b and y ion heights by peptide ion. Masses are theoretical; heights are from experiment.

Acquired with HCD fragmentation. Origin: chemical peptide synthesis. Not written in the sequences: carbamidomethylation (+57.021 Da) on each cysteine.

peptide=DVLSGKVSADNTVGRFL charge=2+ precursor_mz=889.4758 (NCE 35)
(215.103,859) (b2),
(279.170,50) (y2),
(328.187,350) (b3),
(415.219,110) (b4),
(435.271,50) (y3),
(472.240,30) (b5),
(492.293,210) (y4),
(591.361,110) (y5),
(600.335,50) (b6),
(653.859,80) (y12 2+),
(682.370,100) (y13 2+),
(692.409,70) (y6),
(699.404,200) (b7),
(725.886,100) (y14 2+),
(750.394,20) (b15 2+),
(782.428,90) (y15 2+),
(786.436,30) (b8),
(806.452,549) (y7),
(831.962,20) (y16 2+),
(921.479,180) (y8),
(972.500,30) (b10),
(992.516,240) (y9),
(1079.548,999) (y10),
(1178.616,729) (y11),
(1306.711,80) (y12),
(1363.733,230) (y13),
(1450.765,290) (y14),
(1563.849,50) (y15)

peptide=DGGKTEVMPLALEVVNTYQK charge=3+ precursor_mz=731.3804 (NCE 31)
(147.113,130) (y1),
(275.171,130) (y2),
(358.172,40) (b4),
(409.689,90) (b8 2+),
(438.235,170) (y3),
(458.216,529) (b9 2+),
(459.220,110) (b5),
(514.758,230) (b10 2+),
(539.282,150) (y4),
(550.276,370) (b11 2+),
(588.262,80) (b6),
(606.818,70) (b12 2+),
(653.325,360) (y5),
(671.340,70) (b13 2+),
(687.331,320) (b7),
(687.885,30) (y12 2+),
(752.394,559) (y6),
(753.405,220) (y13 2+),
(818.371,999) (b8),
(851.462,509) (y7),
(980.505,440) (y8),
(1028.508,140) (b10),
(1093.589,230) (y9),
(1099.545,340) (b11),
(1164.626,150) (y10),
(1212.629,40) (b12),
(1277.710,20) (y11),
(1341.672,30) (b13),
(1374.763,20) (y12)

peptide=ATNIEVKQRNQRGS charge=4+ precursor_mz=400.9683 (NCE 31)
(173.092,90) (b2),
(319.172,30) (y3),
(325.181,10) (y8 3+),
(358.204,70) (y9 3+),
(359.191,50) (y6 2+),
(401.218,90) (y10 3+),
(423.220,210) (y7 2+),
(438.913,170) (y11 3+),
(476.927,140) (y12 3+),
(480.267,10) (b12 3+),
(487.268,310) (y8 2+),
(499.274,20) (b13 3+),
(510.610,120) (y13 3+),
(536.802,470) (y9 2+),
(601.323,999) (y10 2+),
(657.865,250) (y11 2+),
(714.887,30) (y12 2+),
(717.375,30) (y6)

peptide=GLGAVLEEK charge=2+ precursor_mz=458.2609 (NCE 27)
(147.113,30) (y1),
(171.113,340) (b2),
(228.134,180) (b3),
(276.155,100) (y2),
(299.171,70) (b4),
(309.179,20) (y5 2+),
(398.240,20) (b5),
(405.198,70) (y3),
(429.750,20) (y8 2+),
(518.282,190) (y4),
(617.350,210) (y5),
(688.388,80) (y6),
(745.409,999) (y7)

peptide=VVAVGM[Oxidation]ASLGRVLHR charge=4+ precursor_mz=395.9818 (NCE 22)
(175.119,40) (y1),
(199.144,220) (b2),
(270.181,50) (b3),
(313.195,20) (y8 3+),
(336.874,10) (y9 3+),
(369.230,130) (y6 2+),
(385.885,30) (y10 3+),
(404.893,70) (y11 3+),
(425.772,270) (y7 2+),
(426.271,210) (b5),
(437.915,150) (y12 3+),
(461.594,180) (y13 3+),
(469.288,400) (y8 2+),
(494.617,50) (y14 3+),
(504.807,500) (y9 2+),
(573.307,40) (b6),
(578.324,70) (y10 2+),
(578.829,40) (b12 2+),
(606.835,999) (y11 2+),
(656.369,120) (y12 2+),
(691.888,40) (y13 2+)

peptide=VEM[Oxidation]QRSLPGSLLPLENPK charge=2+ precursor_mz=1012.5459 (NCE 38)
(147.113,210) (y1),
(229.118,50) (b2),
(244.166,999) (y2),
(358.208,230) (y3),
(487.251,90) (y4),
(551.271,80) (b10 2+),
(600.335,30) (y5),
(607.814,30) (b11 2+),
(660.313,50) (b5),
(697.388,300) (y6),
(747.345,30) (b6),
(769.424,30) (b14 2+),
(810.472,50) (y7),
(860.429,160) (b7),
(1101.536,80) (b10),
(1164.662,60) (y11),
(1214.620,110) (b11),
(1327.704,150) (b12)

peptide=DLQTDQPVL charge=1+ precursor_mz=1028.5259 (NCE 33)
(229.118,729) (b2),
(231.170,330) (y2),
(328.223,999) (y3),
(357.177,949) (b3),
(456.282,110) (y4),
(458.225,500) (b4),
(573.251,330) (b5),
(672.356,30) (y6),
(701.310,160) (b6),
(798.363,70) (b7),
(897.431,30) (b8)

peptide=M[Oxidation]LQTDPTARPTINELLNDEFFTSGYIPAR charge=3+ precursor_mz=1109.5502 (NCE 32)
(175.119,230) (y1),
(261.127,330) (b2),
(343.209,999) (y3),
(389.185,490) (b3),
(456.293,240) (y4),
(490.233,110) (b4),
(605.260,220) (b5),
(619.356,90) (y5),
(676.378,340) (y6),
(728.367,60) (b13 2+),
(763.410,370) (y7),
(792.888,160) (b14 2+),
(849.430,60) (b15 2+),
(864.457,490) (y8),
(1011.526,549) (y9),
(1030.499,110) (b9),
(1158.594,380) (y10),
(1227.127,50) (y21 2+),
(1287.637,240) (y11),
(1341.683,60) (b12),
(1361.695,410) (y24 2+),
(1402.664,200) (y12),
(1455.726,40) (b13),
(1469.733,80) (y26 2+),
(1516.707,330) (y13),
(1533.762,50) (y27 2+),
(1584.769,50) (b14),
(1629.791,130) (y14)

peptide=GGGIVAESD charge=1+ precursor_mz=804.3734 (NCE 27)
(134.045,90) (y1),
(221.077,140) (y2),
(285.156,420) (b4),
(384.224,699) (b5),
(421.157,210) (y4),
(455.261,729) (b6),
(520.225,360) (y5),
(584.304,999) (b7),
(671.336,629) (b8)